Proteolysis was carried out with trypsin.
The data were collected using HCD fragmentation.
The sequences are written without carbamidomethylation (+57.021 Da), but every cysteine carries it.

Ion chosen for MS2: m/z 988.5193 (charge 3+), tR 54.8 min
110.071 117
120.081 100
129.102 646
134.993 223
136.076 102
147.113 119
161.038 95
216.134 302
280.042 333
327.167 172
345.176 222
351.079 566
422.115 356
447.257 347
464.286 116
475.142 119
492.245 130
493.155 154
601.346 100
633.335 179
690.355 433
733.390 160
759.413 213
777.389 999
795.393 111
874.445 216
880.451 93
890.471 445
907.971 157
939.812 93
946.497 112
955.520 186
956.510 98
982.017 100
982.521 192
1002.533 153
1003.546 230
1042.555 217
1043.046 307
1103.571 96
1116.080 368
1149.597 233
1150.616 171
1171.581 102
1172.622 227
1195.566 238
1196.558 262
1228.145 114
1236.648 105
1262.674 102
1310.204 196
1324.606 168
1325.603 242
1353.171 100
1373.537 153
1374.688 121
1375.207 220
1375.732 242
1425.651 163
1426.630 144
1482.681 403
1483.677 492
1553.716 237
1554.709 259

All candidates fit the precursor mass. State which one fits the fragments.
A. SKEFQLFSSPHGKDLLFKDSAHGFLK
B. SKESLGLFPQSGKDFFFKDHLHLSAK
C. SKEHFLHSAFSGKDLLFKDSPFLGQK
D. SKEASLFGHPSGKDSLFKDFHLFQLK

A
Tally of matched b and y ions: 21 for A, 5 for B, 7 for C and 6 for D.

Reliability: 99%
Matched peaks: 147.113 y1 | 464.286 y4 | 601.346 y5 | 759.413 y7 | 874.445 y8 | 1002.533 y9 | 1149.597 y10 | 1262.674 y11 | 955.520 y17++ | 1042.555 y19++ | 1116.080 y20++ | 1172.622 y21++ | 1236.648 y22++ | 1310.204 y23++ | 1374.688 y24++ | 216.134 b2 | 345.176 b3 | 492.245 b4 | 733.390 b6 | 880.451 b7 | 907.971 b16++ | 129.102 y1-H2O | 447.257 y4-NH3 | 946.497 y17-H2O++ | 1228.145 y22-NH3++ | 327.167 b3-H2O | 982.521 p-H2O+++ | 110.071 imm(H) | 120.081 imm(F)